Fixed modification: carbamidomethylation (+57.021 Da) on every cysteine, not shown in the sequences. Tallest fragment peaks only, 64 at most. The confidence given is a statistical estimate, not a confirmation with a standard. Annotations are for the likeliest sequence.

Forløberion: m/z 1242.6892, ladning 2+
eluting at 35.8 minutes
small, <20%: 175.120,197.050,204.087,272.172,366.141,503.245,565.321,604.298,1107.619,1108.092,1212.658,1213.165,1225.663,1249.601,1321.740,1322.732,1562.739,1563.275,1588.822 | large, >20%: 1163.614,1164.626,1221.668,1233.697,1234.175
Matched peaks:
mz,ion
175.120,y1
272.172,y2
565.321,y5
1108.092,y19(2+)
1163.614,y10
1164.626,y10+i
1234.175,precursor-17(2+)
1321.740,b11
1322.732,b11+i
1588.822,y14
ID: LRPRPYLPNVDEEVQIGHVPR
P(correct): 0.90
Modifications: none
Calculated monoisotopic mass: 2483.3397 Da
Bond coverage: 6 of 20
Source protein: Fibronectin (Fn1, P11276)
Species: Mus musculus
Stretches of unproven order: L1-R2, P3-L7, P8-D11, E12-I16, G17-V19

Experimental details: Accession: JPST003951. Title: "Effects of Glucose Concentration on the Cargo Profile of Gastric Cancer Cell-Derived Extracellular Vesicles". The sample was sourced from Mus musculus. Conditions of this sample: strain: GAN-KP gastric cancer cells; material: extracellular vesicles from conditioned medium. The proteins were cleaved with trypsin. MS used: Q Exactive.